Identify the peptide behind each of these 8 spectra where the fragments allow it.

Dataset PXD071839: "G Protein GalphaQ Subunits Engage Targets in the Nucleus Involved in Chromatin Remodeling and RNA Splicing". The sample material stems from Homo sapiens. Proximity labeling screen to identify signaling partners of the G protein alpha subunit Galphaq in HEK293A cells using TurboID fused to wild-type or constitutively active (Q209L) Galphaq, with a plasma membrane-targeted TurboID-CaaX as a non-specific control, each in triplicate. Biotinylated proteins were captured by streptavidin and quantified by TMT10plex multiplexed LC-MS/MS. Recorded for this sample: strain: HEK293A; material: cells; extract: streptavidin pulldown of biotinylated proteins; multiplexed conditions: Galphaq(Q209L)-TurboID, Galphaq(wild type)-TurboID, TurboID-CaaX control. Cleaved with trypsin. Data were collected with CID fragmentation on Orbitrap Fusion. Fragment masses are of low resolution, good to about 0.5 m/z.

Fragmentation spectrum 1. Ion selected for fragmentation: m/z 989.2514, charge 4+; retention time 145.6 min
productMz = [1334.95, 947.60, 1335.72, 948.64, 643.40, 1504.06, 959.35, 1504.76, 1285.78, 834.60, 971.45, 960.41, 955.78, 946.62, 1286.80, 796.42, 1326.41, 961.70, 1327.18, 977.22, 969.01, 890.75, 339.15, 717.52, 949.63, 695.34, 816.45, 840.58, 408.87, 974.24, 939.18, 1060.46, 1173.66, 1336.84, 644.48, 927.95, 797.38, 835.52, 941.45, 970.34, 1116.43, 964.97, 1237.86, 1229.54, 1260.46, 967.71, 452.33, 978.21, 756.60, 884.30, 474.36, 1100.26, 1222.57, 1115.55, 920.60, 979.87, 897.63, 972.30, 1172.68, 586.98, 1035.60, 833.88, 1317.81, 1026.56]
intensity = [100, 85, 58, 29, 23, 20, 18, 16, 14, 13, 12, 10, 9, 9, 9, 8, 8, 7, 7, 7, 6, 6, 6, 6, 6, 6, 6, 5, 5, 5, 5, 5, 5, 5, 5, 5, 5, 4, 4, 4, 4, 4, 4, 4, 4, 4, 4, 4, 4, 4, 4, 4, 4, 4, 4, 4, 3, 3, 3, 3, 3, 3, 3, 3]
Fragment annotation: y4 = 452.33; b9++ = 643.40; y6 = 695.34; b4-H2O = 717.52; y7 = 796.42; y7 isotope = 797.38; b5-H2O = 816.45; b5 = 834.60; b5 isotope = 835.52; y8-H2O = 941.45; b6 = 947.60; b6 isotope = 948.64; y8 = 959.35; y8 isotope = 960.41; y17-H2O++ = 964.97; b7-H2O = 1026.56; y10 = 1115.55; b8 = 1172.68; b9 = 1285.78; b9 isotope = 1286.80; y24++ = 1334.95; y27++ = 1504.06
Proposed peptide: (+304.21)-DITTVIPQIPPDNANIIEC(+57.02)IDNSGVYTNEYGGR with an M+1 precursor - 40%; (+304.21)-DITTVIPQIPPDNANIIEC(+57.02)IDN(+0.98)SGVYTNEYGGR - 35%; (+304.21)-DITTVIPQIPPDN(+0.98)ANIIEC(+57.02)IDNSGVYTNEYGGR - 5%; (+304.21)-DITTVIPQIPPDNAN(+0.98)IIEC(+57.02)IDNSGVYTNEYGGR - 5%; other - 15%

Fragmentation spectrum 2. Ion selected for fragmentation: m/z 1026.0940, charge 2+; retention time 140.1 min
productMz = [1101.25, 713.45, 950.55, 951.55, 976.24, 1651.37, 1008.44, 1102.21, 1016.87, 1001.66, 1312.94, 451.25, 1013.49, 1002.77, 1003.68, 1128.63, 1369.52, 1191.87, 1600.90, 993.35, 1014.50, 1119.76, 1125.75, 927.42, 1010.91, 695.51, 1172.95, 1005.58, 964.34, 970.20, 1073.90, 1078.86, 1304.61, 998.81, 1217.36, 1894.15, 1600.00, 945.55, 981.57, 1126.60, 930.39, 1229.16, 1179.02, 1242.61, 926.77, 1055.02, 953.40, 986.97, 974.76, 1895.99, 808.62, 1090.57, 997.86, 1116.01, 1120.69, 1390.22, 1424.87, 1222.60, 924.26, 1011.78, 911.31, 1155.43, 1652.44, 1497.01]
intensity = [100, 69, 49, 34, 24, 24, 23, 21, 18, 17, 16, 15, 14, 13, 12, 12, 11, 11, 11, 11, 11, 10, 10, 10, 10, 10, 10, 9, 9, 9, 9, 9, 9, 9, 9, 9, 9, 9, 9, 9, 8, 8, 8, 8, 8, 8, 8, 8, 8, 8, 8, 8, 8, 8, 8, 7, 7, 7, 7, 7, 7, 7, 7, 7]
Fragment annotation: y1 = 451.25; y3 = 695.51; y4 = 808.62; b6 = 1001.66; b6 isotope = 1002.77; prec-H2O++ = 1016.87; b8 = 1242.61; y9 = 1424.87; b11 = 1600.00; b11 isotope = 1600.90
Proposed peptide: (+304.21)-HLAFIDQLIEDK(+304.21) with an M+1 precursor - 55%; other - 45%

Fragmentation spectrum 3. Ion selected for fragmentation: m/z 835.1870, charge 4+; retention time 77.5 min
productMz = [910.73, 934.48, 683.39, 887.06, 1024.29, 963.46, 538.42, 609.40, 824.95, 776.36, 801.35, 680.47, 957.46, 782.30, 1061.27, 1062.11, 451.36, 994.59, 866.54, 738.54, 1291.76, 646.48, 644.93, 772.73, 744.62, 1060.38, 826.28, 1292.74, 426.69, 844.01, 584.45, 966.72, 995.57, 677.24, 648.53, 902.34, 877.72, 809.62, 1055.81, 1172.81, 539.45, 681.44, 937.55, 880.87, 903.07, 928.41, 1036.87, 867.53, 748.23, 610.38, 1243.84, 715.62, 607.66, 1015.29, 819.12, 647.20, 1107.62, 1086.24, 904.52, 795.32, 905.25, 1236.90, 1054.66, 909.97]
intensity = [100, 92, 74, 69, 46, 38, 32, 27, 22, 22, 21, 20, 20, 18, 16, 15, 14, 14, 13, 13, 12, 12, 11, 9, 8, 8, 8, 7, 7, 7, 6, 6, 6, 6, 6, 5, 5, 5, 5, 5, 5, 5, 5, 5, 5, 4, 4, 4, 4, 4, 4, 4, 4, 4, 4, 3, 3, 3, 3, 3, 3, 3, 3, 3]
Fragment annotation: y1 = 451.36; y2 = 538.42; y2 isotope = 539.45; y3 = 609.40; y3 isotope = 610.38; b14+++ = 644.93; y11++ = 646.48; y4 = 680.47; y4 isotope = 681.44; b15+++ = 683.39; b17+++ = 744.62; b18+++ = 782.30; y5 = 809.62; b20+++ = 824.95; y6 = 866.54; y6 isotope = 867.53; b22+++ = 887.06; b23+++ = 910.73; b24+++ = 934.48; y7 = 937.55; b14++ = 966.72; y8 = 994.59; y8 isotope = 995.57; b15++ = 1024.29; y9 = 1107.62; b20++ = 1236.90; y11 = 1291.76; y11 isotope = 1292.74
Proposed peptide: (+304.21)-KDEGEGAAGAGDHK(+304.21)DPSLGAGEAASK(+304.21) - 50%; K(+304.21)DEGEGAAGAGDHK(+304.21)DPSLGAGEAASK(+304.21) - 45%

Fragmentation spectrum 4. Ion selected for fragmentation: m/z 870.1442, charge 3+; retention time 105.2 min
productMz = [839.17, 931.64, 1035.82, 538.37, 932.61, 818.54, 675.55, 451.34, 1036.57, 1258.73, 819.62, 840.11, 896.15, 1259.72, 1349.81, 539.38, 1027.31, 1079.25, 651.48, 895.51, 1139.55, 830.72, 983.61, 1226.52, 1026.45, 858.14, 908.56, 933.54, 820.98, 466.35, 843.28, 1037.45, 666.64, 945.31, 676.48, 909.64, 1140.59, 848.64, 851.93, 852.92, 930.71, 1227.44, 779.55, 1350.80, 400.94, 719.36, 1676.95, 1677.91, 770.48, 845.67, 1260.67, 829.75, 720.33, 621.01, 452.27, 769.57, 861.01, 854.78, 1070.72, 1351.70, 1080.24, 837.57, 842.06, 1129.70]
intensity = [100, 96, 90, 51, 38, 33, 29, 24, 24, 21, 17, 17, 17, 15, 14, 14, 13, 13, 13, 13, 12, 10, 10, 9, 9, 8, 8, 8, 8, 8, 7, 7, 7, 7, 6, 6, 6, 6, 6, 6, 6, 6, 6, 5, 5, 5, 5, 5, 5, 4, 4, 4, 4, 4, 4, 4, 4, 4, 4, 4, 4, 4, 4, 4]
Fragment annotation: y1 = 451.34; y1 isotope = 452.27; y2 = 538.37; y2 isotope = 539.38; b10-H2O++ = 621.01; y3 = 651.48; y9++ = 675.55; b5 = 719.36; y4 = 779.55; b6 = 818.54; b6 isotope = 819.62; y12++ = 839.17; y13++ = 895.51; y5 = 908.56; b7 = 931.64; b7 isotope = 932.61; y14++ = 945.31; b17++ = 1035.82; b18++ = 1079.25; b9 = 1129.70; b10 = 1258.73; b10 isotope = 1259.72; y9 = 1349.81; y9 isotope = 1350.80; y12 = 1676.95; y12 isotope = 1677.91
Proposed peptide: (+304.21)-AQGGTVLPTEPQSEEQLSK(+304.21) with an M+1 precursor - 90%

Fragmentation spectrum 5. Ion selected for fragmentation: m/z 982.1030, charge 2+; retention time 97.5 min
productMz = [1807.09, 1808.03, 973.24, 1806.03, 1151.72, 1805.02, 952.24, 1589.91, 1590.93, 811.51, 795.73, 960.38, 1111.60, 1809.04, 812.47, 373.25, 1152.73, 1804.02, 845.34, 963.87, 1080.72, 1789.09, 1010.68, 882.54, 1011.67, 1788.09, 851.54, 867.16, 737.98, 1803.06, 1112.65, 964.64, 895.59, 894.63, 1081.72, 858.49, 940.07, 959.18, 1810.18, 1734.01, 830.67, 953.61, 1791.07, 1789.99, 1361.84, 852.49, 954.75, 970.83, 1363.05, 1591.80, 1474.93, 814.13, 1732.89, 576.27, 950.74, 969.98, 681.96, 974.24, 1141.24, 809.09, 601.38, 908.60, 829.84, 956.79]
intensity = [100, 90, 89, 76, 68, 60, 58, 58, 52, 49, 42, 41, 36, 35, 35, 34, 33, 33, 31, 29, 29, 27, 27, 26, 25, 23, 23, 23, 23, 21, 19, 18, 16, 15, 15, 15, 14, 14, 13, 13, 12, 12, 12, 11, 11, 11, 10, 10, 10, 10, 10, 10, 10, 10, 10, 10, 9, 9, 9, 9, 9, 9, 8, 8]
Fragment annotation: y3 = 373.25; y5 = 601.38; b9++ = 737.98; b10++ = 795.73; y7 = 811.51; b2 = 851.54; b2 isotope = 852.49; y8 = 882.54; b12++ = 894.63; y9 = 953.61; y10 = 1010.68; b5 = 1080.72; b5 isotope = 1081.72; y11 = 1111.60; y11 isotope = 1112.65; b6 = 1151.72; b6 isotope = 1152.73; b8 = 1361.84; b9 = 1474.93; b10 = 1589.91; b10 isotope = 1590.93; b12 = 1788.09; b12 isotope = 1789.09
Proposed peptide: (+304.21)-NK(+304.21)TGAAPIIDVVR with an M+1 precursor - 99%

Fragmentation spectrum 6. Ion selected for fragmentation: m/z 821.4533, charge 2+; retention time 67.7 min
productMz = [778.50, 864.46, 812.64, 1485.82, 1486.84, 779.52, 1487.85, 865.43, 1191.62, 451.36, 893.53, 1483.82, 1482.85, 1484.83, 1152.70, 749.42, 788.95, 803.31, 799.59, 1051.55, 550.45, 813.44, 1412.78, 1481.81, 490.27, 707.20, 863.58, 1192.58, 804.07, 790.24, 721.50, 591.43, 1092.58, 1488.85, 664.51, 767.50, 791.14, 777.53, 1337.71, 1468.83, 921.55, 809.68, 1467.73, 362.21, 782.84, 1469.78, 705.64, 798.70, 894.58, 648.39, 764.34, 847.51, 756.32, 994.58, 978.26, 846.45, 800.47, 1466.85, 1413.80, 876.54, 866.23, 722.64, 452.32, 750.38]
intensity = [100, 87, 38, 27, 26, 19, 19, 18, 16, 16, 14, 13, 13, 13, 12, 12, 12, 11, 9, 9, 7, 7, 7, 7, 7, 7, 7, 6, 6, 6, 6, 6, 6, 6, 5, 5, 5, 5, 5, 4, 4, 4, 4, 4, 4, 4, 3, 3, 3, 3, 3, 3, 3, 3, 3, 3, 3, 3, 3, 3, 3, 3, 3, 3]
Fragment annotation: b1 = 362.21; y1 = 451.36; y1 isotope = 452.32; b2 = 490.27; y2 = 550.45; b3 = 591.43; b4 = 648.39; y3 = 664.51; y4 = 721.50; y4 isotope = 722.64; b5 = 749.42; b5 isotope = 750.38; y5 = 778.50; y5 isotope = 779.52; prec-H2O++ = 812.64; b6-H2O = 846.45; b6-NH3 = 847.51; b6 = 864.46; b6 isotope = 865.43; y6-NH3 = 876.54; y6 = 893.53; y6 isotope = 894.58; b7 = 921.55; y7 = 994.58; y8 = 1051.55; b9 = 1092.58; y9 = 1152.70; b10 = 1191.62; b10 isotope = 1192.58
Proposed peptide: (+304.21)-GQTGTN(+0.98)GGNVK(+304.21) - 99%

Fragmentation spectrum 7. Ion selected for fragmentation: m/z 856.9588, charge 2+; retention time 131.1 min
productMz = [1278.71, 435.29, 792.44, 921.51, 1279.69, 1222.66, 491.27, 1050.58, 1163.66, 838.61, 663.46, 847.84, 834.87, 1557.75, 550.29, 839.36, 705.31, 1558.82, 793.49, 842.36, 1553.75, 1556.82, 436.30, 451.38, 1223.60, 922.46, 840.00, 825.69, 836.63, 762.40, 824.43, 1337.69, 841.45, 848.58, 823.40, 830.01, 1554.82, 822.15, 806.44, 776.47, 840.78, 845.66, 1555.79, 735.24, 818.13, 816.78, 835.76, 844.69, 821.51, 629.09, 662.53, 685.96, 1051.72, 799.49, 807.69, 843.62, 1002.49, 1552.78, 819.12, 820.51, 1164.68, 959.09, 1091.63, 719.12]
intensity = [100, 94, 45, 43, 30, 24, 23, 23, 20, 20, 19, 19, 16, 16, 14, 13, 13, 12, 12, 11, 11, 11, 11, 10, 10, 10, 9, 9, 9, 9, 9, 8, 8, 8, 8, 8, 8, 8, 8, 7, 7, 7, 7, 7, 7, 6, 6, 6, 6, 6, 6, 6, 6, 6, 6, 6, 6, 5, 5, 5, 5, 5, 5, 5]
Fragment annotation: y3 = 435.29; y3 isotope = 436.30; b2 = 491.27; y4 = 550.29; y5 = 663.46; b4 = 705.31; y6 = 792.44; y6 isotope = 793.49; b5 = 806.44; prec-H2O++ = 847.84; b6 = 921.51; b6 isotope = 922.46; b7 = 1050.58; b7 isotope = 1051.72; b8 = 1163.66; b8 isotope = 1164.68; y10 = 1222.66; y10 isotope = 1223.60; b9 = 1278.71; b9 isotope = 1279.69; y11 = 1337.69
Proposed peptide: (+304.21)-ADTLTDEIN(+0.98)FLR - 99%

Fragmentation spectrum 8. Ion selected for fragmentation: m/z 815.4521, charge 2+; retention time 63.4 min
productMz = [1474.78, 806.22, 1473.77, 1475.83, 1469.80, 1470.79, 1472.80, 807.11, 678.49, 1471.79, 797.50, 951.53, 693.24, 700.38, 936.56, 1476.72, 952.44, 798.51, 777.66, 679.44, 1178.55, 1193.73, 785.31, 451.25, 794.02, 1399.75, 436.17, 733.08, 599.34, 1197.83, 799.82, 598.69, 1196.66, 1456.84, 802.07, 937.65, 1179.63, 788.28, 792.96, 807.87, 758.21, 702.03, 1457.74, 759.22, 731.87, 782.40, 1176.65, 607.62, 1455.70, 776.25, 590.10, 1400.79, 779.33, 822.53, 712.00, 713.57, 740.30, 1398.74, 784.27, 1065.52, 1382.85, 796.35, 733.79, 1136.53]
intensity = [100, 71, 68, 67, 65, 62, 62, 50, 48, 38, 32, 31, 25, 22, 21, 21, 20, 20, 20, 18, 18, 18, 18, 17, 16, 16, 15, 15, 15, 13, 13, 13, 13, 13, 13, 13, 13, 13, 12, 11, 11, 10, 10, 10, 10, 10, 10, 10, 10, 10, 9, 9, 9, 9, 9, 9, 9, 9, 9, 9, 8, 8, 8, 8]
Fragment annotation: b1 = 436.17; y1 = 451.25; y2 = 607.62; y3 = 678.49; y3 isotope = 679.44; b3 = 693.24; prec-H2O++ = 806.22; b4 = 822.53; y5 = 936.56; y5 isotope = 937.65; b5 = 951.53; b5 isotope = 952.44; y6 = 1065.52; y7-NH3 = 1176.65; b7 = 1178.55; b7 isotope = 1179.63; y7 = 1193.73
Proposed peptide: (+304.21)-MQEEEARK(+304.21) with an M+1 precursor - 99%